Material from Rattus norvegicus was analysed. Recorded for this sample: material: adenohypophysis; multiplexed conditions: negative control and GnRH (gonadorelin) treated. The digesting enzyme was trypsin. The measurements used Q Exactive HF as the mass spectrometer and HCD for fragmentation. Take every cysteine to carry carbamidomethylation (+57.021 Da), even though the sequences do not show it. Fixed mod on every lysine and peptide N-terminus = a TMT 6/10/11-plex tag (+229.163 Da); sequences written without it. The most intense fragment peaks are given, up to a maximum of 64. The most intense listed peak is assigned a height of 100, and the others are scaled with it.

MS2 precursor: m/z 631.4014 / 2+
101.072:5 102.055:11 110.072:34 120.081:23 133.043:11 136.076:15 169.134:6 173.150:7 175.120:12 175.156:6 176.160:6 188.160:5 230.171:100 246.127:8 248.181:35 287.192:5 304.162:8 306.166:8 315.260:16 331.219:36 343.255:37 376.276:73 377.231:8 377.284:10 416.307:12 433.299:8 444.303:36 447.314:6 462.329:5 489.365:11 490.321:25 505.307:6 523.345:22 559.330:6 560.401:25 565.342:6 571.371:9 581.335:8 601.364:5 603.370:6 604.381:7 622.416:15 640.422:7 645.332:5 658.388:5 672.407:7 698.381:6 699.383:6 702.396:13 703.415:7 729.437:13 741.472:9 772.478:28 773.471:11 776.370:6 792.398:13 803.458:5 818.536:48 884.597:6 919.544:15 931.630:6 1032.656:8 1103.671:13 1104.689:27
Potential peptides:
1. LFPDAIK (prob. 0.95)
Mods: only the fixed ones | Formula: C55[13C]8H102N10[15N]2O14 | Theoretical neutral mass: 1260.7848 Da | Precursor error: +2.8 ppm | Share of listed intensity explained: 39% | Organism: Rattus norvegicus | Residues the ladder does not order: P3-D4
Marked peaks:
376.276,y1
489.365,y2
560.401,y3
772.478,y5
919.544,y6
343.255,b1
490.321,b2
702.396,b4
658.388,y4-NH3
315.260,a1
462.329,a2
120.081,F immonium
230.171,cleaved tag